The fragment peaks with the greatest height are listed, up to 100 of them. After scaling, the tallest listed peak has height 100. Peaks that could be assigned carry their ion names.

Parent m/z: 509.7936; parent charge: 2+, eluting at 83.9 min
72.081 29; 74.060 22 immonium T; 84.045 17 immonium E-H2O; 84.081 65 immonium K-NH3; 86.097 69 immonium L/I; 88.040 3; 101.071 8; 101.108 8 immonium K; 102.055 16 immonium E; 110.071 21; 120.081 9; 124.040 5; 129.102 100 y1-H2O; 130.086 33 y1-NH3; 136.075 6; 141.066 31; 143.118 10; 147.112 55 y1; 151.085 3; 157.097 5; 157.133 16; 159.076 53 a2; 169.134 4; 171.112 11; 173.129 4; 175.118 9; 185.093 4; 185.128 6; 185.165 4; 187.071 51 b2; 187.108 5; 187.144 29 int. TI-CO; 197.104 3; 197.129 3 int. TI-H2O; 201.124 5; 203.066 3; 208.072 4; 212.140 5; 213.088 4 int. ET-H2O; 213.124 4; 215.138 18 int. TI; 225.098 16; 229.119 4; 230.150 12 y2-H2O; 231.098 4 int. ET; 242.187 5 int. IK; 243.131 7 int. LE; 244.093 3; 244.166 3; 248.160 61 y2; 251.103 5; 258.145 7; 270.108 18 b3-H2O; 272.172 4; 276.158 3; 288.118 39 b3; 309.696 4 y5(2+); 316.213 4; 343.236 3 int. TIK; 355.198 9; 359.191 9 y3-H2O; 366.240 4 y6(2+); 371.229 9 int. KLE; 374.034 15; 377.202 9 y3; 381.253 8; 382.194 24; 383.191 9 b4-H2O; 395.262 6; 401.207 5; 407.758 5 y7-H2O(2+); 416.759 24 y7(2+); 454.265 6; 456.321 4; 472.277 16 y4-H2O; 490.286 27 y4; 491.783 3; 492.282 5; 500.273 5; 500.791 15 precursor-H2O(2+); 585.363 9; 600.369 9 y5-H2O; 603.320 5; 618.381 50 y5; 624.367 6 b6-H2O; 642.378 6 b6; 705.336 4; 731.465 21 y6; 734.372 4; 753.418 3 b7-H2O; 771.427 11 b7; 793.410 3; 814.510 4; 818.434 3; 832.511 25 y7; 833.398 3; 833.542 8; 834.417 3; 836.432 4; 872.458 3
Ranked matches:
- GETIKLETK	99%
Modifications: none | Elemental formula: C44H79N11O16 | Mass error: +2.0 ppm | Matched intensity: 70% | Backbone bonds with an ion: 7 of 8 | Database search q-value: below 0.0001 | Protein's organism: Danio rerio | Order not shown by the fragments: G1-E2

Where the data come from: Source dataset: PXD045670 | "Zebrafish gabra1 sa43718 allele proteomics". Species sampled: Danio rerio. Recorded for this sample: material: whole brain homogenate. Proteins were proteolysed with trypsin. MS/MS acquired on Q Exactive.